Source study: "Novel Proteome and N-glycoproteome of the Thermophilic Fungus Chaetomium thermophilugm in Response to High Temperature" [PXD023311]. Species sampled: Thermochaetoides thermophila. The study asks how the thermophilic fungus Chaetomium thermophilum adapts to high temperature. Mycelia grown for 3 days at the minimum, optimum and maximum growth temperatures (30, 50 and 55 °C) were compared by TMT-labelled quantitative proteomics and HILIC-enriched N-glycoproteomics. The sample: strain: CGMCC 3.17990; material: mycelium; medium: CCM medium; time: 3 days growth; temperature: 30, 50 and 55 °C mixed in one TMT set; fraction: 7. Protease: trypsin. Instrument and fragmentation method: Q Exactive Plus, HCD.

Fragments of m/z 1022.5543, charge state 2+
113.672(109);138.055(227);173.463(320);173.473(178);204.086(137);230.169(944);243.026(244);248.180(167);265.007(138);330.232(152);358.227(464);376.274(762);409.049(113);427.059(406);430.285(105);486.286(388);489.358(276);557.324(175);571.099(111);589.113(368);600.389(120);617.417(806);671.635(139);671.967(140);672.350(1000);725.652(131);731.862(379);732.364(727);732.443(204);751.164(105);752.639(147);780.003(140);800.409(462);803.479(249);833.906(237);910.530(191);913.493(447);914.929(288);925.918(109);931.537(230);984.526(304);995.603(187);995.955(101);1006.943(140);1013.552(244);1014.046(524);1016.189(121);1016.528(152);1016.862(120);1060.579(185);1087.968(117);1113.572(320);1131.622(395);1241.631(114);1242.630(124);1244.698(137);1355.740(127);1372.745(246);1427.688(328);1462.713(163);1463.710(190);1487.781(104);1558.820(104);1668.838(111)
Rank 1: (tmt)-QQADQLAEQADQLK(tmt) (99%)
Monoisotopic mass: 2043.1002 Da
Precursor neutral mass: 2043.094 Da
Order not fixed by the main ion series: none
Fragment assignments:
y1 +K(tmt) 376.274
y2 +L 489.358
y3 +Q 617.417
y4 +D 732.443
y5 +A 803.479
y6 +Q 931.537
y7 +E 1060.579
y8 +A 1131.622
y9 +L 1244.698
y10 +Q 1372.745
y11 +D 1487.781
y12 +A 1558.820
b1 +(tmt)-Q 358.227
b2 +Q 486.286
b3 +A 557.324
b4 +D 672.350
b5 +Q 800.409
b6 +L 913.493
b7 +A 984.526
b8 +E 1113.572
b9 +Q 1241.631
b11 +AD 1427.688
b13 +QL 1668.838
y3-NH3 600.389
y10-NH3 1355.740
a1 330.232
precursor-H2O(2+) 1013.552
precursor-NH3(2+) 1014.046
whole tag 230.169
b9 M+1 1242.630